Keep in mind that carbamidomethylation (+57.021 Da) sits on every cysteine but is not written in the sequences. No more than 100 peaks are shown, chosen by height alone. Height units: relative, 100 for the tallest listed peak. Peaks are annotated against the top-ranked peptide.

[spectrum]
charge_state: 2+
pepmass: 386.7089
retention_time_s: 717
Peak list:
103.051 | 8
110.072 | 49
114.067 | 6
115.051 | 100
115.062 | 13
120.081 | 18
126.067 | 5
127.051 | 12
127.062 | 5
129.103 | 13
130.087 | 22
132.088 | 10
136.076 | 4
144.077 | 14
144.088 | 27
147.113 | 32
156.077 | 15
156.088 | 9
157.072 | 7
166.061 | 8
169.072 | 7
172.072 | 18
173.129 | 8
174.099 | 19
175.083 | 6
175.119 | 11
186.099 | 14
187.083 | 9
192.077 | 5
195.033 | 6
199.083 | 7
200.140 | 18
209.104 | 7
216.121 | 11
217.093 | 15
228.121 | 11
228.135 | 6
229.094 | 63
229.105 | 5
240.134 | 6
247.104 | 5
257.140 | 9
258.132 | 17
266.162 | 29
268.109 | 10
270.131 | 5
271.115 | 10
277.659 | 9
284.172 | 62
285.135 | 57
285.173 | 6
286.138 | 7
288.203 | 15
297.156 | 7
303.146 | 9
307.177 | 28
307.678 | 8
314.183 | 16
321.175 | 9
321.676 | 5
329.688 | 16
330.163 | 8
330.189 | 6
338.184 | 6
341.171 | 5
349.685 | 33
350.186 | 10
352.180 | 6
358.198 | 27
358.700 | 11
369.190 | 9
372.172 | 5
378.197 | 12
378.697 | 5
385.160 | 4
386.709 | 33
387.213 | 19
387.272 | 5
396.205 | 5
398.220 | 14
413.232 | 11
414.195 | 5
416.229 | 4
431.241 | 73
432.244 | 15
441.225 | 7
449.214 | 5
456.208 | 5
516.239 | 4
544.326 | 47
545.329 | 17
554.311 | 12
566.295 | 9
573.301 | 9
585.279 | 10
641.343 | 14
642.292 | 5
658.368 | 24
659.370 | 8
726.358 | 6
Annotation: 147.113 = y1 +K | 284.172 = y2 +H | 431.241 = y3 +F | 544.326 = y4 +I | 658.368 = y5 +N | 329.688 = y5++ | 358.198 = y6++ +G | 115.051 = b2 +GG | 229.094 = b3 +N | 129.103 = y1-H2O | 130.087 = y1-NH3 | 266.162 = y2-H2O | 413.232 = y3-H2O | 641.343 = y5-NH3 | 321.175 = y5-NH3++ | 349.685 = y6-NH3++ | 378.197 = p-NH3++ | 386.709 = p++ | 144.077 = int. GN-CO | 172.072 = int. GN | 200.140 = int. NI-CO | 228.135 = int. NI | 257.140 = int. FH-CO | 285.135 = int. FH | 398.220 = int. IFH | 110.072 = imm. H | 120.081 = imm. F | 285.173 = y2 13C | 286.138 = int. FH 13C | 321.676 = y5-NH3++ 13C | 330.189 = y5++ 13C | 350.186 = y6-NH3++ 13C | 358.700 = y6++ 13C | 378.697 = p-NH3++ 13C | 387.213 = p++ 13C | 432.244 = y3 13C | 545.329 = y4 13C | 659.370 = y5 13C
Peptide: GGNIFHK
Conf.: very strong
Modified residues: none; Explained intensity: 63%; Bond coverage: 6 of 6; Organism: Homo sapiens; Residues the ladder does not order: none

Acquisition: The sample under study is from Homo sapiens. Sample details: material: blood plasma. Proteins were digested with trypsin. Fragmentation used: HCD.